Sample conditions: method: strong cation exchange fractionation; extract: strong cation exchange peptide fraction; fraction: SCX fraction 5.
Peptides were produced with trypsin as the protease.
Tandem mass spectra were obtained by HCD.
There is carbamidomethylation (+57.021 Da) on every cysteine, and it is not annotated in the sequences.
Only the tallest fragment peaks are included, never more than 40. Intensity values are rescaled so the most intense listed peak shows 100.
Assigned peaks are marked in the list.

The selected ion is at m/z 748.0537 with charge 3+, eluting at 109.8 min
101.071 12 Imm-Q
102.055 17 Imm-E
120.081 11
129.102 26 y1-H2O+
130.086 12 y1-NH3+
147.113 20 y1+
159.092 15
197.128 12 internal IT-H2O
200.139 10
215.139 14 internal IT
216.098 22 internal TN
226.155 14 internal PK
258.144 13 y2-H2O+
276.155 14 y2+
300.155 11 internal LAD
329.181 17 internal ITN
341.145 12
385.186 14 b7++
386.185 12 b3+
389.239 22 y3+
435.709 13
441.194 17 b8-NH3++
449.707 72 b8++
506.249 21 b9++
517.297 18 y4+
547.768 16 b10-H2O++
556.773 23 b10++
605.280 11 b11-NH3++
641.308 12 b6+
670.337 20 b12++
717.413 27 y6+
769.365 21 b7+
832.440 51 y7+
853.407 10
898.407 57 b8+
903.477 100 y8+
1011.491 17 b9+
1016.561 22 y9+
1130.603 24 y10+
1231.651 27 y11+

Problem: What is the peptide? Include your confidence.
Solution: {"CPKPSAQEITNLADSLQLEK": "99%"}

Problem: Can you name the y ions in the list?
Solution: y1, y2, y3, y4, y6, y7, y8, y9, y10 and y11.

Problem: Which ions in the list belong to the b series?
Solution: b3, b6, b7, b8, b9, b10 and b12.

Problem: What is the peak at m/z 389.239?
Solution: The ion y3+ gives the peak at m/z 389.239; it corresponds to the last 3 residues (LEK), charge 1+.

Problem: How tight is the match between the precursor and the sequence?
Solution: theoretical_mz=748.0510; error=+3.6 ppm.